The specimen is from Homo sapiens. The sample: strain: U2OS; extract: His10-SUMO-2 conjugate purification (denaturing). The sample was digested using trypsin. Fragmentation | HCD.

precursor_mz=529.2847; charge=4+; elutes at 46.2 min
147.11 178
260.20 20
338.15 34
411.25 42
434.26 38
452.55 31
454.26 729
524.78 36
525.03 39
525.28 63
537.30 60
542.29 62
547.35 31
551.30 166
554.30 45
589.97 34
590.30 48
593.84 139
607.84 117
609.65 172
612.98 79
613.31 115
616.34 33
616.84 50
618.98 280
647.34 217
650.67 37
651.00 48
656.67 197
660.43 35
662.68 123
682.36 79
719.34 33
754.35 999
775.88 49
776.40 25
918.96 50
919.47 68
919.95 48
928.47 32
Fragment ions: 147.11 = y1, 260.20 = y2, 434.26 = y4, 547.35 = y5, 660.43 = y6, 411.25 = y10^3, 454.26 = y11^3, 554.30 = y14^3, 525.28 = b5, 754.35 = b7, 589.97 = b15^3, 618.98 = b16^3, 656.67 = b17^3, 338.15 = b3-NH3, 719.34 = b12-NH3^2, 775.88 = b13-NH3^2, 918.96 = b16-H2O^2, 524.78 = parent-H2O^4, 525.03 = parent-NH3^4, 590.30 = b15^3 iso1, 919.47 = b16-H2O^2 iso1
Top candidate: [-17.0265]-QSRVANDERC[+57.0215]RVLISSLK (confident)
PTMs: cyclisation to pyroglutamate on the N-terminus and carbamidomethylation on C10
Elemental formula: C87H152N30O29S
Calculated monoisotopic mass: 2113.1062 Da
Backbone bonds with an ion: 10 of 17
Organism: Homo sapiens
Observed mass: 2113.110 Da
Residues whose order the peaks leave open: Q1-V4, N6-D7, R9-V12